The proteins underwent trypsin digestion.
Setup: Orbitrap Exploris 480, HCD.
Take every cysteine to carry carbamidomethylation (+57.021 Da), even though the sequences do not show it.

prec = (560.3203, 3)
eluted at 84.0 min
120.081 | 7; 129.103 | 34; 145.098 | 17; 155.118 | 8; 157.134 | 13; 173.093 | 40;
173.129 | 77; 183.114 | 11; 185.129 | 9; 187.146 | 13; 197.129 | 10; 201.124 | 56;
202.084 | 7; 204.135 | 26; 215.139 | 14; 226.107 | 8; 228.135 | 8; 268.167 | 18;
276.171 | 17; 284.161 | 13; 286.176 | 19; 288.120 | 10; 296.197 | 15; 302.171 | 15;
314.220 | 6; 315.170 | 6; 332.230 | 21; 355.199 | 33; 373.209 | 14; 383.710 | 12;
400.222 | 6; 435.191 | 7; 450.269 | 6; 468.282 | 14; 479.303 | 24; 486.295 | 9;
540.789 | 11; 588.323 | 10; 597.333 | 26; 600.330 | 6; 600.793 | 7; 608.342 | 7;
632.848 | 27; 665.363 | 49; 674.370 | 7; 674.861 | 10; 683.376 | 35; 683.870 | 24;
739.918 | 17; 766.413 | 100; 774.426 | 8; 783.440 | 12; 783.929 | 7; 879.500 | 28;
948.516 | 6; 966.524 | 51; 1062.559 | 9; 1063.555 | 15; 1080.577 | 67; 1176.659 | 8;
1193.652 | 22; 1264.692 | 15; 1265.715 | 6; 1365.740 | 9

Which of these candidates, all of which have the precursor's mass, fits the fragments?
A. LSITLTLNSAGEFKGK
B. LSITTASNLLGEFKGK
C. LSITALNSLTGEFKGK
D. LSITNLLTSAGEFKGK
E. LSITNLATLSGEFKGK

The peptide is LSITALNSLTGEFKGK (C).

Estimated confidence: 99%
Peak identities:
y2+	204.135
y3+	332.230
y4+	479.303
y5+	608.342
y6+	665.363
y7+	766.413
y7++	383.710
y8+	879.500
y9+	966.524
y10+	1080.577
y10++	540.789
y11+	1193.652
y11++	597.333
y12+	1264.692
y12++	632.848
y13+	1365.740
y13++	683.376
y14++	739.918
y15++	783.440
b2+	201.124
b5+	486.295
y1-H2O+	129.103
y3-H2O+	314.220
y9-H2O+	948.516
y10-H2O+	1062.559
y10-NH3+	1063.555
y11-H2O++	588.323
y13-H2O++	674.370
y13-NH3++	674.861
y15-H2O++	774.426
b2-H2O+	183.114
b3-H2O+	296.197
b5-H2O+	468.282
a2+	173.129
TA-CO internal	145.098
AL-CO internal	157.134
TA internal	173.093
AL internal	185.129
IT-CO internal	187.146
IT-H2O internal	197.129
NS internal	202.084
IT internal	215.139
LN internal	228.135
ITA-H2O internal	268.167
FK internal	276.171
SIT-H2O internal	284.161
ITA internal	286.176
TGE internal	288.120
SIT internal	302.171
LNS internal	315.170
SITA internal	373.209
TALN internal	400.222
TGEF internal	435.191
Imm-F	120.081